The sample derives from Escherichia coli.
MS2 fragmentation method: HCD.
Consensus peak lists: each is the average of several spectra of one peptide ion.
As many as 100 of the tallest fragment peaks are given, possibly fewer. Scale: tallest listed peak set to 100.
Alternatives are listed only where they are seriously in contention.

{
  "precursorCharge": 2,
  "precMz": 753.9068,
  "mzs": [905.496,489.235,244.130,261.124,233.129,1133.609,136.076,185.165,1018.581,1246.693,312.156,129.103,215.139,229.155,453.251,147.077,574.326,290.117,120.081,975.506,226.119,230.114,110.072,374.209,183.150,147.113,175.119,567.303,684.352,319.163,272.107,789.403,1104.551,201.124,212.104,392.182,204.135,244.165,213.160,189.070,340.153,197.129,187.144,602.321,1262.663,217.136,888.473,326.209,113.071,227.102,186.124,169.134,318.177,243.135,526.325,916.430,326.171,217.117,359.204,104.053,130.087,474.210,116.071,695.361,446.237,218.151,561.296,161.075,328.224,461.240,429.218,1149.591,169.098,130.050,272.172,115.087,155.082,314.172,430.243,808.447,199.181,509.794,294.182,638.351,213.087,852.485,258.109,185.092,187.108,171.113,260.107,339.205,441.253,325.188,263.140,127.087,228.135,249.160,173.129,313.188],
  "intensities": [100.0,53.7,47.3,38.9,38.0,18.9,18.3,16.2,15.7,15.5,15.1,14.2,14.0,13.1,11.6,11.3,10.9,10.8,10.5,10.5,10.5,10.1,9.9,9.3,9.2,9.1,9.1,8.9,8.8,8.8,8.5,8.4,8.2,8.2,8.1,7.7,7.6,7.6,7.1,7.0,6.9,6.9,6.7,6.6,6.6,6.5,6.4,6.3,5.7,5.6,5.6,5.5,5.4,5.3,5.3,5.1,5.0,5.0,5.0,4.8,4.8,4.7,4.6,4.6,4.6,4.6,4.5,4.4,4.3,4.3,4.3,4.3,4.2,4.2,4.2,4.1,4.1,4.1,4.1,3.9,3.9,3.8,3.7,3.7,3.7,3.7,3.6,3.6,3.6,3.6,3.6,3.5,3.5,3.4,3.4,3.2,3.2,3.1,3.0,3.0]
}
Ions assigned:
y1 175.12
y2 272.17
y3 359.20
y4 430.24
y5 567.30
y6 695.36
y7 808.45
y8 905.50
y8(2+) 453.25
y9 1018.58
y9(2+) 509.79
y10 1133.61
y11 1246.69
b2 261.12
b3 374.21
b4 489.24
b5 602.32
y8-17 888.47
a2 233.13
a4 461.24
a5 574.33
internal SP 185.09
internal DIP 326.17
internal PLQ 339.21
internal YLD 392.18
imm H 110.07
imm Y 136.08
Rank 1: PYLDIPLQHASPR (0.99)
Chemical formula: C69H107N19O19
Monoisotopic mass: 1505.7991 Da
Explained intensity: 45%
Protein's organism: Escherichia coli
Order not fixed by the main ion series: P1-Y2